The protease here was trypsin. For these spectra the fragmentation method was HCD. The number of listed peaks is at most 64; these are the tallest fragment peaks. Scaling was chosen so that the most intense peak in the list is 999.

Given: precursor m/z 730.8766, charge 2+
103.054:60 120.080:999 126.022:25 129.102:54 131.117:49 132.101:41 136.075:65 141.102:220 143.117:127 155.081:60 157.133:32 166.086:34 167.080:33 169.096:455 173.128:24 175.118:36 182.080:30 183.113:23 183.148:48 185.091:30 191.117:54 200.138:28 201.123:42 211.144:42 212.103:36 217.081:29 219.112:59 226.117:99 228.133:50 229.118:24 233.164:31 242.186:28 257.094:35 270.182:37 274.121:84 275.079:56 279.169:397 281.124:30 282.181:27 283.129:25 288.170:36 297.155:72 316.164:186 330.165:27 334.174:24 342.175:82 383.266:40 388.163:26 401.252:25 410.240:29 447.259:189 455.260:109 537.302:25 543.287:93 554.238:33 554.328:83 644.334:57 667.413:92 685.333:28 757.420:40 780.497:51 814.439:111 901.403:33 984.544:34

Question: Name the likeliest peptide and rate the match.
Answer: LC(cam)NPSLSELPAFL [almost certain, 99%]

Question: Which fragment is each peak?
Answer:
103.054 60 ?
120.080 999 imm. F
126.022 25 ?
129.102 54 ?
131.117 49 ?
132.101 41 y1
136.075 65 ?
141.102 220 ?
143.117 127 ?
155.081 60 ?
157.133 32 ?
166.086 34 ?
167.080 33 ?
169.096 455 ?
173.128 24 ?
175.118 36 ?
182.080 30 ?
183.113 23 ?
183.148 48 ?
185.091 30 ?
191.117 54 ?
200.138 28 ?
201.123 42 ?
211.144 42 ?
212.103 36 ?
217.081 29 ?
219.112 59 ?
226.117 99 ?
228.133 50 ?
229.118 24 ?
233.164 31 ?
242.186 28 ?
257.094 35 ?
270.182 37 ?
274.121 84 b2
275.079 56 ?
279.169 397 y2
281.124 30 ?
282.181 27 internal LPA
283.129 25 ?
288.170 36 ?
297.155 72 ?
316.164 186 internal PAF
330.165 27 internal LSE
334.174 24 ?
342.175 82 ?
383.266 40 ?
388.163 26 b3
401.252 25 ?
410.240 29 ?
447.259 189 y4
455.260 109 ?
537.302 25 ?
543.287 93 ?
554.238 33 b5-H2O
554.328 83 ?
644.334 57 ?
667.413 92 ?
685.333 28 b6
757.420 40 ?
780.497 51 ?
814.439 111 ?
901.403 33 b8
984.544 34 ?

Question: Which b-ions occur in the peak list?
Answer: b2, b3, b6 and b8.

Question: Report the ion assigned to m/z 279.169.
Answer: The identity of the m/z 279.169 peak is y2: the last 2 residues (FL), charge 1+.

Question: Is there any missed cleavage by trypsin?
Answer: None present.

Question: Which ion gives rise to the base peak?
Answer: mz=120.080; ion=imm. F; description=the immonium ion of phenylalanine